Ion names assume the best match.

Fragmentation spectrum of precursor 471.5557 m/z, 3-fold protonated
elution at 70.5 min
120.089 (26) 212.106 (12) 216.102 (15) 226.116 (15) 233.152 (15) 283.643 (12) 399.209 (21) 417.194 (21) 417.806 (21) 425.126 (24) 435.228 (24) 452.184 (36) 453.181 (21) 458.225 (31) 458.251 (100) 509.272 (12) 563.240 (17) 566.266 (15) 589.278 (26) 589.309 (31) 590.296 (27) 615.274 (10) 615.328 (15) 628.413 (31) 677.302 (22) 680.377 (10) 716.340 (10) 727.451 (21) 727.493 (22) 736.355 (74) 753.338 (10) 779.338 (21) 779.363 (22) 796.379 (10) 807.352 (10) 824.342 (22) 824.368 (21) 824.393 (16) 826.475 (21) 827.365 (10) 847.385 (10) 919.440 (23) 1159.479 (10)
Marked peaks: {"y3 +PWR": 458.251, "y5 +FM": 736.355, "b4": 452.184, "b6 +PQ": 677.302, "b7 +F": 824.368, "y6-NH3": 847.385, "b7-NH3": 807.352, "a7": 796.379}
Hits: {"AQHDPQFMPWR": "90%"}
Elemental formula: C64H89N19O16S | Bond coverage: 4 of 10 | Protein match: START domain-containing protein 10 (D915_004236, A0A4E0RF40) | Residues whose order the peaks leave open: A1-D4, P5-Q6, P9-R11

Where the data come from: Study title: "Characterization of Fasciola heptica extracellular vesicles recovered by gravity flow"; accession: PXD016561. The sample derives from Fasciola hepatica. Sample details: material: extracellular vesicles from excretory-secretory products; time: adult stage, 5 h culture; extract: gravity flow dialysis isolation. Proteins were subjected to digestion with trypsin.